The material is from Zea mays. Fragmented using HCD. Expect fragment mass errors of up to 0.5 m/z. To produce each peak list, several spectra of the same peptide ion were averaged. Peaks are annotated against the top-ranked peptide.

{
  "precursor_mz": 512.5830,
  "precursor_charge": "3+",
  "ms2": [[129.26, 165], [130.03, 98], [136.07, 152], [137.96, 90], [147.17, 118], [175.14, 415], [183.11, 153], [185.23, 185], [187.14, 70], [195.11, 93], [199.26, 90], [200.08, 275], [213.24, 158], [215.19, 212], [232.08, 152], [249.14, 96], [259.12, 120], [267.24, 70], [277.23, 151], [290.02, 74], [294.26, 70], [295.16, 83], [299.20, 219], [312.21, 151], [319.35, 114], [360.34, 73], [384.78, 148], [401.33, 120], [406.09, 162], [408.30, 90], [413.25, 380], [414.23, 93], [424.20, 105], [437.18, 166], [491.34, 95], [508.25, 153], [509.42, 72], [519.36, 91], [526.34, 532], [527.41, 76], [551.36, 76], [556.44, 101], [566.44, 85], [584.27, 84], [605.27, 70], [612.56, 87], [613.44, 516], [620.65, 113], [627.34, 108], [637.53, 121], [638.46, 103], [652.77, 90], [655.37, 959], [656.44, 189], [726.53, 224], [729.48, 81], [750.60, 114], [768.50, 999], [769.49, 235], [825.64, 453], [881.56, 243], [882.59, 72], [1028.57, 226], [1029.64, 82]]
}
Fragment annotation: y6 at 768.50, y5 at 655.37, y4 at 526.34, y1 at 175.14, y3 at 413.25, y7 at 881.56, y6 M+1 at 769.49, y8 at 1028.57, y5 M+1 at 656.44, b4 at 508.25, b2 at 232.08, y2 at 312.21, y6(2+) or b6(2+) at 384.78, y3 M+1 at 414.23, y10(2+) at 652.77, y2-NH3 at 295.16, y8 M+1 at 1029.64, y4 M+1 at 527.41, y7 M+1 at 882.59, y2-H2O at 294.26
Potential peptides:
* AC(+57.02)EM(+15.99)FILELTHR - firm, 99%
Molecular formula: C66H106N18O20S2
Intensity explained: 47%